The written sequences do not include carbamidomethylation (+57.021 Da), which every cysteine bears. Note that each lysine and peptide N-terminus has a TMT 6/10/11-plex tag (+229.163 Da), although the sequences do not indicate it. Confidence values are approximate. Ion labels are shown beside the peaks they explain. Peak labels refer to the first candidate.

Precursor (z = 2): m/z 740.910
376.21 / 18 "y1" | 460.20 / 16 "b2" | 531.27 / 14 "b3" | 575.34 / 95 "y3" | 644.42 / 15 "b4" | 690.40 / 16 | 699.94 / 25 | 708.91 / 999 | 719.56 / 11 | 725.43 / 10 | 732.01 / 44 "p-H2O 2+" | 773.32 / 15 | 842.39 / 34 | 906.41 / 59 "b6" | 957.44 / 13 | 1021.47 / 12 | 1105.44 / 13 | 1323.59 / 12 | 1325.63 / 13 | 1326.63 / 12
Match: TEALM[+15.9949]DAQK
ID confidence: very strong
Modifications: oxidation on M5
Chemical formula: C57[13C]8H111N13[15N]2O21S
Theoretical neutral mass: 1479.8009 Da
Intensity explained: 18%
Bonds covered: 5 of 8
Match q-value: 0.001
Order not fixed by the main ion series: T1-E2, M5-D6, A7-Q8

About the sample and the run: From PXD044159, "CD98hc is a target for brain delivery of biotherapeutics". The sample derives from Homo sapiens. The protease used was trypsin. Acquired on Orbitrap Fusion with CID. Fragment tolerance: 0.5 m/z.